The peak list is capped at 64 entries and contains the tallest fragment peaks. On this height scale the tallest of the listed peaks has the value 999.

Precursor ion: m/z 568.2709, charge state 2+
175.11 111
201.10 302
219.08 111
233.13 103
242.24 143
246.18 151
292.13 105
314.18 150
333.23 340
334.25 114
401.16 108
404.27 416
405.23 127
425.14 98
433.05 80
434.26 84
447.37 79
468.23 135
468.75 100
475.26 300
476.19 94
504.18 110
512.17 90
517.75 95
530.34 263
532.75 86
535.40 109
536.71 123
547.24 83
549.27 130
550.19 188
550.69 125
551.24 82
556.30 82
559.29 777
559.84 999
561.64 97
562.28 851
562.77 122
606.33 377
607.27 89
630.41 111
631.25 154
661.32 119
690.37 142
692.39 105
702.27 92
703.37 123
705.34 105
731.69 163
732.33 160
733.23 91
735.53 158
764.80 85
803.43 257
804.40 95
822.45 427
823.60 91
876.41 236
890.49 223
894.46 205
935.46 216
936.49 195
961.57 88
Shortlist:
#1 AELSEMAASAR [99%]
Chemical formula: C45H78N14O18S | Monoisotopic mass: 1134.5339 Da | Intensity explained: 47% | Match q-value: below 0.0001 | Protein's organism: Prymnesium parvum
Interpreted peaks: precursor-H2O^2 (559.29) | y8 (822.45) | y4 (404.27) | y6 (606.33) | y3 (333.23) | b2 (201.10) | y5 (475.26) | b5 (530.34) | b8 (803.43) | b9 (890.49) | y9 (935.46) | b7 (732.33) | y2 (246.18) | b3 (314.18) | y9^2 (468.23) | y4 isotope (405.23) | b6 (661.32) | y1 (175.11) | b4 (401.16) | y5 isotope (476.19) | y8 isotope (823.60) | b7 isotope (733.23) | b5-H2O (512.17) | y6 isotope (607.27) | b10 (961.57) | y10^2 (532.75)

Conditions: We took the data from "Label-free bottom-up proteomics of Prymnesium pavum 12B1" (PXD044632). Source species: Prymnesium parvum. The sample: strain: 12B1; material: lyophilized cell pellet; extract: tryptic peptides (urea/SDS lysate). The proteins were cleaved with trypsin. Instrument: Orbitrap Fusion; fragmentation: CID. MS2 resolution: low (0.5 m/z tolerance).